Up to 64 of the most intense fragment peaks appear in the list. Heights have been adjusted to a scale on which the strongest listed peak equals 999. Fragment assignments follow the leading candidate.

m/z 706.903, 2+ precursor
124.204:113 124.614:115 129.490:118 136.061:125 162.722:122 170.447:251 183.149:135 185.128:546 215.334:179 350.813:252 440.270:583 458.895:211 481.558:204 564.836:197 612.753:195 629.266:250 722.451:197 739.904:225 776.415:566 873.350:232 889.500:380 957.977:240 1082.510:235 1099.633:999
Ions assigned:
- 776.415: y8
- 889.500: y9 +L
- 1099.633: y11 +PI
- 185.128: b2 +LA
Matches:
1) LAEPILSSSTAPVK | fairly high, 90%
Mods: none; Molecular formula: C63H109N15O21; Calculated mass: 1411.7922 Da; Share of listed intensity explained: 37%; Backbone bonds with an ion: 4 of 13; Precursor neutral mass: 1411.791 Da

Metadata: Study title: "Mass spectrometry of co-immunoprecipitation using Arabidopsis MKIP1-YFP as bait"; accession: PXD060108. Species sampled: Arabidopsis thaliana. Enzymatic digestion was performed using trypsin. For these measurements the instrument was Q Exactive. Fragment peaks have been charge-reduced to 1+ wherever their charge could be determined.